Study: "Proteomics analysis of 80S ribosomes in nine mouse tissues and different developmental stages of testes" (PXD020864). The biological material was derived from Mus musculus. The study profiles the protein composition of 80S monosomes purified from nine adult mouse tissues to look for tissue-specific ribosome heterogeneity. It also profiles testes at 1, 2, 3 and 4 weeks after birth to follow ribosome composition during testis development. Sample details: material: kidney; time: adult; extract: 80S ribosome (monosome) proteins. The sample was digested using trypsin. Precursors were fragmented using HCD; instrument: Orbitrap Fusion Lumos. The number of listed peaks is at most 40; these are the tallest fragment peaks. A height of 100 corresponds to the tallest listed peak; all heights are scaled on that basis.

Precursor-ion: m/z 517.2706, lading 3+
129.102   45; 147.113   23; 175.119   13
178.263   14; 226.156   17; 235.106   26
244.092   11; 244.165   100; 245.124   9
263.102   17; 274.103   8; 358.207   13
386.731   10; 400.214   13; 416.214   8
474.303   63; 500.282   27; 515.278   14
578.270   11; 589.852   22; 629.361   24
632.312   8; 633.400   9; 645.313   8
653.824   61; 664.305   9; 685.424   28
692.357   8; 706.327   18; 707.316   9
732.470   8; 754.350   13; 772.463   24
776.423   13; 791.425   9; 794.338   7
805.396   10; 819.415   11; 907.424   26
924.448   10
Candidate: (carb)-SQRYESLKGVDPK
Confidence: moderate, 75%
Also possible: none of these, very low, 25%
Measured neutral mass: 1548.790 Da
Fragment annotation: 129.102 [y1-H2O] | 147.113 [y1] | 226.156 [y2-H2O] | 244.165 [y2] | 515.278 [y5] | 578.270 [b4] | 645.313 [b11-NH3 2+] | 653.824 [b11 2+] | 707.316 [b5] | 794.338 [b6] | 907.424 [b7]